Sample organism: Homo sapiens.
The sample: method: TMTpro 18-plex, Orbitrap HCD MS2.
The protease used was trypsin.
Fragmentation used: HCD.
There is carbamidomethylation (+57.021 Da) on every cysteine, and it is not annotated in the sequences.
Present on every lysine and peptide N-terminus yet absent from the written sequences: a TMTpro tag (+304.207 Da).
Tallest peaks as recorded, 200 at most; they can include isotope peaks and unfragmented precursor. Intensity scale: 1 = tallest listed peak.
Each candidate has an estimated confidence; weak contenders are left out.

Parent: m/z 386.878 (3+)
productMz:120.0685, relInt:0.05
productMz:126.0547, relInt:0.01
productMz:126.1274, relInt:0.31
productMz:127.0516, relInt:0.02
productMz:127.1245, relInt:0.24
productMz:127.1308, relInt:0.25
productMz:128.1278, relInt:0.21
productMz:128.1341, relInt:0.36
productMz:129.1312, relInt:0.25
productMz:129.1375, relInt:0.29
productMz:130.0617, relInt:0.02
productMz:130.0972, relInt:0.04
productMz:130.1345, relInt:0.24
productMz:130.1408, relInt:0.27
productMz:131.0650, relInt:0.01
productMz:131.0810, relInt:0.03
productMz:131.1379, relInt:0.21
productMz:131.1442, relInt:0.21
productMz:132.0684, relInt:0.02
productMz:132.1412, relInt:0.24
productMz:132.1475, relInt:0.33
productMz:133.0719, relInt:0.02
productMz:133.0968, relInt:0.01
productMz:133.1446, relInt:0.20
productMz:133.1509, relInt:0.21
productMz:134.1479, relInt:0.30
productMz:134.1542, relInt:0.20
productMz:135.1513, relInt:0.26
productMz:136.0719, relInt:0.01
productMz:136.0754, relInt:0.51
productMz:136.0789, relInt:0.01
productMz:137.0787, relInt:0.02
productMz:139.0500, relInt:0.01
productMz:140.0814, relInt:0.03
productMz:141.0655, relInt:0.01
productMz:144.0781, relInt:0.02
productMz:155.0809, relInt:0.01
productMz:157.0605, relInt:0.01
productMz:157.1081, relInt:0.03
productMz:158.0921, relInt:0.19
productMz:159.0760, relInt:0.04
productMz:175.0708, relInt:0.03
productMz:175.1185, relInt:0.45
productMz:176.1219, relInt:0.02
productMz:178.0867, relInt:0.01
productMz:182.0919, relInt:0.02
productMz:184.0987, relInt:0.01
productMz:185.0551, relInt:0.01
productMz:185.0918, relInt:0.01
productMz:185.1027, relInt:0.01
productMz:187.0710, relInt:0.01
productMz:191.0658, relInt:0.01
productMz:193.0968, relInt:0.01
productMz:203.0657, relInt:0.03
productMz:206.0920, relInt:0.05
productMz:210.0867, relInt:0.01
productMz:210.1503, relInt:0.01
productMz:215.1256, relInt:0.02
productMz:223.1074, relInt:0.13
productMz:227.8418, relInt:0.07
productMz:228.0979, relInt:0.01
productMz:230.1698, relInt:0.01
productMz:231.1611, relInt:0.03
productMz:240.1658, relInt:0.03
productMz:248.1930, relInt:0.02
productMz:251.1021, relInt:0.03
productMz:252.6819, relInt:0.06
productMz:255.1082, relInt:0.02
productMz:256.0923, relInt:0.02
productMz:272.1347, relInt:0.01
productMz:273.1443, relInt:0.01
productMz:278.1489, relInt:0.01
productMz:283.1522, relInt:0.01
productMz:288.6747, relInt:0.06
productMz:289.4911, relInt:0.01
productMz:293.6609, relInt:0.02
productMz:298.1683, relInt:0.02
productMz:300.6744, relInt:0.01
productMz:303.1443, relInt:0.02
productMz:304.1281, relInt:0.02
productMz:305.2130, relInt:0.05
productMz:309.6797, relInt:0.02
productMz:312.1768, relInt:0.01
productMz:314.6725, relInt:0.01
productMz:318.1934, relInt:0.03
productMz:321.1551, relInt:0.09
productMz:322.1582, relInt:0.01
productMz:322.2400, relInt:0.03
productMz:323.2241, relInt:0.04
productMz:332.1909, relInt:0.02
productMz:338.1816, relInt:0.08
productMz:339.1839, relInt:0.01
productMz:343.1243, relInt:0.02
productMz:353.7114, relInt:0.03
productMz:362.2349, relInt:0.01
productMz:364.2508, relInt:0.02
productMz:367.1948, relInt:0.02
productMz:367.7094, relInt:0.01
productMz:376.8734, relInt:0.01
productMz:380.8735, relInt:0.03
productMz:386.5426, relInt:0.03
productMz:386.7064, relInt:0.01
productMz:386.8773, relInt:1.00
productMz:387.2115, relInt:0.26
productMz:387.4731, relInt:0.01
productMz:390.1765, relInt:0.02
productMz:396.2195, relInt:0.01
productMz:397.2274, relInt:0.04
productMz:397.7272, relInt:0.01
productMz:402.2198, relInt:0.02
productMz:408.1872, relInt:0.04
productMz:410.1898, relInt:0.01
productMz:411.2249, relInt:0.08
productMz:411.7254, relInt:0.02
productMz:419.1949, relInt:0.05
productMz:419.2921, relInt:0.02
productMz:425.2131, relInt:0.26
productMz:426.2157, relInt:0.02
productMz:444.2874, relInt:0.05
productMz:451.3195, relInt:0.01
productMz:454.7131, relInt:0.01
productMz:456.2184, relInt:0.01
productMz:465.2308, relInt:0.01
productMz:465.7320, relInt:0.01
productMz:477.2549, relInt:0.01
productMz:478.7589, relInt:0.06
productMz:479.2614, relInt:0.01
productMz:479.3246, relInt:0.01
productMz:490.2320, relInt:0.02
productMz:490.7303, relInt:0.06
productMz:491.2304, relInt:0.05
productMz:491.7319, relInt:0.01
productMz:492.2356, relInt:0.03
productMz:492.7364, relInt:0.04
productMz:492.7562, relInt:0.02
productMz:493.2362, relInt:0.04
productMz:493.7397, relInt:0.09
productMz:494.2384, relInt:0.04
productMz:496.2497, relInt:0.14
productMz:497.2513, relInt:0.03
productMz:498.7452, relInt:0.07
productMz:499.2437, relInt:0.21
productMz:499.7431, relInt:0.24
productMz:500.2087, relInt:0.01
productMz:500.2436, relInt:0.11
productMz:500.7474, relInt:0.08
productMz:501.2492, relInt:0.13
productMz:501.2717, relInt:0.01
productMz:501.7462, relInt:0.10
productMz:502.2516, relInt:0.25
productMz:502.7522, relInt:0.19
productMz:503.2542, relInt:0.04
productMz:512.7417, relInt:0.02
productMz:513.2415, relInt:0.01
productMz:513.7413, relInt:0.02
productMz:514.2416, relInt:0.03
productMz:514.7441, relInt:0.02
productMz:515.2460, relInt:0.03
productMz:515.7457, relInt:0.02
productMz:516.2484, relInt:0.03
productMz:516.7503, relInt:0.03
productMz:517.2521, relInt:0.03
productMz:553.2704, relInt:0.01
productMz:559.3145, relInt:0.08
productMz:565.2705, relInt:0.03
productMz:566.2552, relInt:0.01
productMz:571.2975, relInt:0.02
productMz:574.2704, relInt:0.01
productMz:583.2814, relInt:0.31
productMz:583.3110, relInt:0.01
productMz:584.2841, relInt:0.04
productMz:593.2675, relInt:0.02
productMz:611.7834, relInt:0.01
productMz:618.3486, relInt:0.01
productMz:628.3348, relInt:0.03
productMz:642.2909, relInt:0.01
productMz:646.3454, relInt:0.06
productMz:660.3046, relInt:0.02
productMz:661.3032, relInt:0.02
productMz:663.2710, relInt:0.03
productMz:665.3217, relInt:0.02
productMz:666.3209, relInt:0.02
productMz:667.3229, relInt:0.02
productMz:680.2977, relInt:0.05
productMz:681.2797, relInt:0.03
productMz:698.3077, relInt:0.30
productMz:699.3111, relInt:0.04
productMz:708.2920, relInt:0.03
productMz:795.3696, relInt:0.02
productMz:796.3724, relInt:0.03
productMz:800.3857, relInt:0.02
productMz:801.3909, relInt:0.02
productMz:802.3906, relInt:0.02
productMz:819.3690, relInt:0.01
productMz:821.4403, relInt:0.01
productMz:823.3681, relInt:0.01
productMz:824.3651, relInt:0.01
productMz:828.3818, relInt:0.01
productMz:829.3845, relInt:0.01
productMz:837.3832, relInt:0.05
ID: RDSASYR (prob. 0.99)
Modified residues: only the fixed ones
Chemical formula: C42[13C]7H80N14[15N]2O16
Bond coverage: 6 of 6
From protein: Probable ATP-dependent RNA helicase DDX17 (DDX17, Q92841)
Residues the ladder does not order: none
Fragment annotation:
386.8773,parent 3+
136.0754,imm Y
175.1185,y(1)
128.1341,tag reporter
132.1475,tag reporter
583.2814,y(5)
126.1274,tag reporter
134.1479,tag reporter
698.3077,y(6)
129.1375,tag reporter
130.1408,tag reporter
387.2115,parent 3+ isotope
135.1513,tag reporter
425.2131,y(3)
127.1308,tag reporter
129.1312,tag reporter
132.1412,tag reporter
127.1245,tag reporter
130.1345,tag reporter
131.1442,tag reporter
128.1278,tag reporter
131.1379,tag reporter
133.1509,tag reporter
133.1446,tag reporter
134.1542,tag reporter
158.0921,y(1)-NH3
496.2497,y(4)
223.1074,internal SY-CO
321.1551,y(2)-NH3
411.2249,b(5) 2+
559.3145,b(2)-NH3
338.1816,y(2)
288.6747,b(2) 2+
646.3454,b(3)-NH3
680.2977,y(6)-H2O
305.2130,intact tag
408.1872,y(3)-NH3
584.2841,y(5) isotope
159.0760,internal SA
699.3111,y(6) isotope
380.8735,parent-H2O 3+
565.2705,y(5)-H2O
681.2797,y(6)-NH3
251.1021,internal SY
157.1081,y(1)-H2O
131.0810,internal SA-CO
231.1611,b(1) 2+
497.2513,y(4) isotope
203.0657,internal DS
175.0708,internal DS-CO
426.2157,y(3) isotope
492.7562,b(6) 2+
332.1909,b(3) 2+
402.2198,b(5)-H2O 2+
137.0787,imm Y isotope
411.7254,b(5) 2+ isotope
176.1219,y(1) isotope
185.0551,internal DS-H2O
367.7094,b(4) 2+
821.4403,b(5)
141.0655,internal SA-H2O
339.1839,y(2) isotope
566.2552,y(5)-NH3
322.1582,y(2)-NH3 isotope